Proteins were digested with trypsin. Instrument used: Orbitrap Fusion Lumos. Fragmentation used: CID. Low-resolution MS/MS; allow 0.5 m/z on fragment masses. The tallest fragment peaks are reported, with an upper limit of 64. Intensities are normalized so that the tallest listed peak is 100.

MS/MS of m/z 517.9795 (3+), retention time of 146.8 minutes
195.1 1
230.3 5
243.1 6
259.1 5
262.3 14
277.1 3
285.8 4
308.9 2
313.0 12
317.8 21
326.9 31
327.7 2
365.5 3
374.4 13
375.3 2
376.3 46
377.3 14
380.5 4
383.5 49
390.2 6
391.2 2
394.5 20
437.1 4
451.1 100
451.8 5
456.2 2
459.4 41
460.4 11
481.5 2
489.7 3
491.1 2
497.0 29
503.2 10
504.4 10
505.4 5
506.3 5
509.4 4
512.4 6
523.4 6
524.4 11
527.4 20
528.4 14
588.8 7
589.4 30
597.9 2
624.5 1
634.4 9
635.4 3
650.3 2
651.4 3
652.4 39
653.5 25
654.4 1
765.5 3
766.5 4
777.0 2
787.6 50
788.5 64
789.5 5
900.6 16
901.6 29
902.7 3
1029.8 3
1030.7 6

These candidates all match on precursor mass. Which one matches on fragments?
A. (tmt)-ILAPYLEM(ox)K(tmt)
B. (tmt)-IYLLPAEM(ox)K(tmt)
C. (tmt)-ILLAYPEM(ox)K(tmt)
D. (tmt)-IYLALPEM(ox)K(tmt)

(tmt)-ILAPYLEM(ox)K(tmt), labeled A. Matches (b and y ions) = 13 for A, 8 for B, 9 for C and 9 for D.

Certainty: high, 99%
Peaks accounted for:
mz,ion
376.3,y1+
523.4,y2+
262.3,y2++
652.4,y3+
326.9,y3++
765.5,y4+
383.5,y4++
527.4,b3+
624.5,b4+
313.0,b4++
787.6,b5+
394.5,b5++
900.6,b6+
451.1,b6++
1029.8,b7+
588.8,b8++
634.4,y3-H2O+
374.4,y4-H2O++
504.4,y6-H2O++
509.4,b3-H2O+
377.3,y1+ iso1